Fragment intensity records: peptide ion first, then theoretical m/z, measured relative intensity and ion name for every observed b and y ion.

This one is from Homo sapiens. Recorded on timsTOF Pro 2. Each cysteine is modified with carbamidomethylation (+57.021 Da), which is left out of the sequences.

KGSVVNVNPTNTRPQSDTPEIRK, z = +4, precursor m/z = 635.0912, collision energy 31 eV
372.224 355 (b4), 416.298 529 (y3), 471.293 331 (b5), 545.341 289 (y4), 585.336 1000 (b6), 642.393 223 (y5), 663.860 198 (y11²⁺), 684.404 604 (b7)
714.384 182 (y12²⁺), 743.441 521 (y6), 771.405 388 (y13²⁺), 798.447 388 (b8), 821.929 380 (y14²⁺), 870.455 413 (y15²⁺), 897.958 256 (b17²⁺), 927.477 223 (y16²⁺)
945.500 322 (y8), 1170.611 372 (y10)

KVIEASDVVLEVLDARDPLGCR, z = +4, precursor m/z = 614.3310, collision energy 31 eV
301.658 82 (y5²⁺), 392.171 418 (y3), 472.740 574 (y8²⁺), 530.254 320 (y9²⁺), 541.334 312 (b5), 586.796 205 (y10²⁺), 602.308 418 (y5), 628.366 394 (b6)
636.330 697 (y11²⁺), 700.851 1000 (y12²⁺), 717.335 500 (y6), 743.393 221 (b7), 757.393 402 (y13²⁺), 806.927 229 (y14²⁺), 842.462 1000 (b8), 941.530 754 (b9)
1054.614 328 (b10), 1183.657 82 (b11)

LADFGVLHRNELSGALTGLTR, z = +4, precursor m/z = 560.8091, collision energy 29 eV
274.164 281 (y5²⁺), 276.167 188 (y2), 300.155 238 (b3), 389.251 90 (y3), 446.272 219 (y4), 504.245 39 (b5), 547.320 1000 (y5), 559.314 55 (y11²⁺)
603.314 39 (b6), 626.825 180 (b11²⁺), 660.404 238 (y6), 683.367 43 (b12²⁺), 716.398 39 (b7), 726.883 137 (b13²⁺), 731.441 39 (y7), 755.394 86 (b14²⁺)
762.916 383 (y14²⁺), 790.913 375 (b15²⁺), 819.458 43 (y15²⁺), 853.457 47 (b8), 875.495 195 (y9), 897.503 203 (y17²⁺)

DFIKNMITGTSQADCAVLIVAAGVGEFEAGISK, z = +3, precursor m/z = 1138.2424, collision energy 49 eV
234.145 276 (y2), 475.287 310 (y5), 604.330 138 (y6), 618.317 689 (y13²⁺), 667.851 552 (y14²⁺), 704.350 632 (b13²⁺), 749.365 276 (b6), 751.398 115 (y7)
862.449 230 (b7), 880.441 586 (y8), 926.932 977 (b17²⁺), 937.463 506 (y9), 983.474 115 (b18²⁺), 1020.518 287 (b9), 1036.531 506 (y10), 1040.016 655 (b19²⁺)
1089.550 851 (b20²⁺), 1093.552 241 (y11), 1103.065 1000 (y22²⁺), 1121.566 230 (b10), 1125.069 448 (b21²⁺), 1164.589 471 (y12), 1235.627 563 (y13), 1334.695 287 (y14)
1447.779 253 (y15), 1455.223 149 (y29²⁺), 1533.749 264 (b30²⁺)

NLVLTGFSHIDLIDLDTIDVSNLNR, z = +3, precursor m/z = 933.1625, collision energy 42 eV
302.164 443 (y5²⁺), 327.203 558 (b3), 603.321 721 (y5), 817.416 361 (y7), 930.500 180 (y8), 934.494 1000 (b17²⁺), 969.515 197 (b9), 1082.599 180 (b10)
1146.575 180 (y10), 1179.600 672 (y21²⁺), 1236.142 164 (y22²⁺), 1310.710 164 (b12), 1374.686 853 (y12), 1538.821 328 (b14)

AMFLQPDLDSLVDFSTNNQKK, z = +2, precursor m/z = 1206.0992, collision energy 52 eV
463.237 1000 (b4), 591.296 780 (b5), 732.400 680 (y6), 819.432 500 (y7), 966.500 240 (y8), 1081.527 200 (y9)

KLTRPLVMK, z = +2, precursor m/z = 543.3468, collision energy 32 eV
278.153 328 (y2), 377.222 344 (y3), 499.335 344 (b4), 587.359 156 (y5), 709.472 547 (b6), 743.460 1000 (y6), 808.540 828 (b7), 844.507 344 (y7)
939.581 156 (b8), 957.591 688 (y8)